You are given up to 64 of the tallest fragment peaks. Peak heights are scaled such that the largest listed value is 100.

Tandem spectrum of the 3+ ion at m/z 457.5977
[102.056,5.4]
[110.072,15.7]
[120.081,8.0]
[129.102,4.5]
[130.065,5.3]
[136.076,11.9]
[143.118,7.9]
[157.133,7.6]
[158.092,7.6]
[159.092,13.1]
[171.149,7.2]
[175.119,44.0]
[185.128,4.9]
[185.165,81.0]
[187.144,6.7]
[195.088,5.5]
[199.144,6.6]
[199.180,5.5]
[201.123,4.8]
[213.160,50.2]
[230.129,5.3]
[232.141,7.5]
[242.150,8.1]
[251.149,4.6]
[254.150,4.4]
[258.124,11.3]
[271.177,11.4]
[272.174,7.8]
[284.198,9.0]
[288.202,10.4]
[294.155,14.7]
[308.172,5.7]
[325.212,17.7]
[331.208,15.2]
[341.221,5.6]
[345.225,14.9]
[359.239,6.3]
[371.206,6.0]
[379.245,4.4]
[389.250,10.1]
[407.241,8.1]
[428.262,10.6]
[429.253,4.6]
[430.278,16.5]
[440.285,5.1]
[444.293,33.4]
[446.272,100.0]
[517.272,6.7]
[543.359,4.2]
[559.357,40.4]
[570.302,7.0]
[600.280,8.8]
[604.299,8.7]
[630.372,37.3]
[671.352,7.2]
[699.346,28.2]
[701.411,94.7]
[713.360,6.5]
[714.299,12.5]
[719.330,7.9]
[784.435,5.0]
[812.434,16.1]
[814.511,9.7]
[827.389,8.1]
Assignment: VGHLYELLGTLR
ID confidence: 0.99
Not ruled out: -
Formula: C63H103N17O17; Calculated monoisotopic mass: 1369.7718 Da; Precursor mass error: -0.4 ppm; Matched intensity: 38%; Bonds covered: 9 of 11; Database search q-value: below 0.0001; Source protein: HTH-type transcriptional regulator (FRAAL1892, Q0RPI9); Residues: 100-111; Measured neutral mass: 1369.771 Da
Assigned peaks:
175.119	y1
288.202	y2
389.250	y3
446.272	y4
559.357	y5
294.155	b3
407.241	b4
570.302	b5
699.346	b6
812.434	b7
158.092	y1-NH3
271.177	y2-NH3
428.262	y4-H2O
129.102	a2
379.245	a4
671.352	a6
784.435	a7
308.172	int. GHL
102.056	immonium E
110.072	immonium H
136.076	immonium Y
Apparently also in the isolation window: VLAWIVGR/2 at m/z 457.28, with b2 213.160, y2 232.141, b3 284.198, y3 331.208, y4 444.293, y5 630.372, y6 701.411

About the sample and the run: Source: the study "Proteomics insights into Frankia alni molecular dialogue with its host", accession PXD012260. The sample comes from Frankia alni ACN14a. Sample details: strain: ACN14a. Enzyme: trypsin. Instrument used: Q Exactive.